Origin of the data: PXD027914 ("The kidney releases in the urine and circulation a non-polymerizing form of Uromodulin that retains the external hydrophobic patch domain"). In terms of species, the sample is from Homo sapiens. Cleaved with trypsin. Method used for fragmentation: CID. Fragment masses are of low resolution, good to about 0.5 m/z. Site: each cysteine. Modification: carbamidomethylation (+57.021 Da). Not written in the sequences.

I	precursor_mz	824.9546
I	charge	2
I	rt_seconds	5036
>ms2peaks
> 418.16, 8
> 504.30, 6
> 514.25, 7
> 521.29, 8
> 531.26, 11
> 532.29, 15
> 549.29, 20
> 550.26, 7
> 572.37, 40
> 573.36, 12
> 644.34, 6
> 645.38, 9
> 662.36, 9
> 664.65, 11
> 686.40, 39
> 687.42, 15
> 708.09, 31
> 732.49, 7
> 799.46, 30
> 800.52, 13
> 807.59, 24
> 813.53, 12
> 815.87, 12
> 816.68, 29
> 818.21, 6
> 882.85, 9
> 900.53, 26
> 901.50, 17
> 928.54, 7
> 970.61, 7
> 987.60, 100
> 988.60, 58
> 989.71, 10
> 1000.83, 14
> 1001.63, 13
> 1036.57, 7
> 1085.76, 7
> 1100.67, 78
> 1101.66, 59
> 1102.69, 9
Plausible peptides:
  SFSNIISTLNPTAKR (99%)
PTMs: none; Calculated mass: 1647.8944 Da; Cleavages seen: 8 of 14; Source protein: Glutaminyl-peptide cyclotransferase (QPCT, Q16769); Residues: 119-133; Taxon: Homo sapiens; Precursor neutral mass: 1647.895 Da
Assigned peaks: 572.37 [y5], 686.40 [y6], 799.46 [y7], 900.53 [y8], 987.60 [y9], 1100.67 [y10], 664.65 [y12++], 708.09 [y13++], 549.29 [b5], 662.36 [b6], 970.61 [y9-NH3], 418.16 [b4-H2O], 531.26 [b5-H2O], 532.29 [b5-NH3], 644.34 [b6-H2O], 645.38 [b6-NH3], 732.49 [b7-NH3], 521.29 [a5], 815.87 [prec-H2O++], 550.26 [b5 iso1], 573.36 [y5 iso1], 687.42 [y6 iso1], 800.52 [y7 iso1], 901.50 [y8 iso1], 988.60 [y9 iso1], 1101.66 [y10 iso1]